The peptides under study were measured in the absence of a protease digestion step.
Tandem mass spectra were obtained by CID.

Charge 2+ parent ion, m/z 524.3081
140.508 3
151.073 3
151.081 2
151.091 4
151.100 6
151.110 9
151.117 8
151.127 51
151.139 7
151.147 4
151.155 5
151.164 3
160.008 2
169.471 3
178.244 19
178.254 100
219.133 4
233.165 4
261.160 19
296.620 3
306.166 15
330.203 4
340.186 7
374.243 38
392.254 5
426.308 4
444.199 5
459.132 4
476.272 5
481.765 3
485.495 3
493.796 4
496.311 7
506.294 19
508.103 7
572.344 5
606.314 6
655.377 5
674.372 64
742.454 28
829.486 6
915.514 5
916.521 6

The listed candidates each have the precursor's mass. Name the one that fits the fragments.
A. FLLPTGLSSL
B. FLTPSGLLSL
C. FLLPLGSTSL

FLLPTGLSSL (A). A count of matched b and y ions gives 10 for A, 4 for B and 6 for C.

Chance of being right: 0.99
Ions assigned: 219.133 y2; 233.165 a2; 261.160 b2; 306.166 y3; 374.243 b3; 476.272 y5; 572.344 b5; 674.372 y7; 742.454 b7; 829.486 b8; 916.521 b9